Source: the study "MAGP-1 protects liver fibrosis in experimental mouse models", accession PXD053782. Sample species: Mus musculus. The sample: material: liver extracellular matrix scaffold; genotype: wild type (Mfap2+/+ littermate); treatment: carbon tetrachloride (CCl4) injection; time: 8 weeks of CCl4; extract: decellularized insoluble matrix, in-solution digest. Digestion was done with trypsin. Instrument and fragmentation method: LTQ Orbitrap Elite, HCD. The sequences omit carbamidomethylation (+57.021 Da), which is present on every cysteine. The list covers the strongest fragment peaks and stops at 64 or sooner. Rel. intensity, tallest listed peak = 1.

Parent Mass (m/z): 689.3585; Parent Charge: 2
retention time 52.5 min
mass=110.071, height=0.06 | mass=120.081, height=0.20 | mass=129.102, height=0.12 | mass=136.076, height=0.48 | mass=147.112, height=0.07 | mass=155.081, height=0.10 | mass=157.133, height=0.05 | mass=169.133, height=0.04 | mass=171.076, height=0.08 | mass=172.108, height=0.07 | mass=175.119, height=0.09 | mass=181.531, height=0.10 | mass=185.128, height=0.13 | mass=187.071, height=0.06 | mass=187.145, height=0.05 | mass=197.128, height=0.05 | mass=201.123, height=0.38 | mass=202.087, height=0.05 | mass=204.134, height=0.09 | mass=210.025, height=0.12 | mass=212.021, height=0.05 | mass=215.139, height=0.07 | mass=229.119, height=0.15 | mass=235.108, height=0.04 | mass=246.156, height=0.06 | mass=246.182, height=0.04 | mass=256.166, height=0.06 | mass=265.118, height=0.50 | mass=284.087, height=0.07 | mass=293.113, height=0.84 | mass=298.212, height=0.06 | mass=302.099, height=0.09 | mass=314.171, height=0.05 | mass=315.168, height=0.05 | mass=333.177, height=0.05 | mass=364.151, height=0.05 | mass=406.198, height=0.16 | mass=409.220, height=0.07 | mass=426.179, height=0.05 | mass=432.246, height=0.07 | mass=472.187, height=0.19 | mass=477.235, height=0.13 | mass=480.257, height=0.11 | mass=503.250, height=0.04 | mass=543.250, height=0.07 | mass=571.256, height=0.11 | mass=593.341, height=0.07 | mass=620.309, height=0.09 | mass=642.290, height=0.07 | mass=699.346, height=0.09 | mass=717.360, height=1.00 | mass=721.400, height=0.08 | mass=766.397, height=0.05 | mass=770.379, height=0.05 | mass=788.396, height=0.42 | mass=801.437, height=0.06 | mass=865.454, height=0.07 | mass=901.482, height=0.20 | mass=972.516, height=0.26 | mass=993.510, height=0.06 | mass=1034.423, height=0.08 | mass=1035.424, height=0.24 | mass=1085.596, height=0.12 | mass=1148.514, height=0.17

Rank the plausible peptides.
YEIALAPGMGEVK
Assignment confidence: very strong, 99%

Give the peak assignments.
147.112	y1
246.182	y2
432.246	y4
620.309	y6
717.360	y7
788.396	y8
901.482	y9
972.516	y10
1085.596	y11
293.113	b2
406.198	b3
477.235	b4
129.102	y1-H2O
699.346	y7-H2O
770.379	y8-H2O
265.118	a2
155.081	internal PG
157.133	internal IA-CO
185.128	internal IA
187.071	internal GE
201.123	internal EV-CO
229.119	internal EV
256.166	internal ALA
298.212	internal IAL
314.171	internal EIA
472.187	internal PGMGE
571.256	internal PGMGEV
136.076	Y immonium

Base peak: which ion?
At m/z 717.360 the ion is y7, which denotes the last 7 residues (PGMGEVK), charge 1+.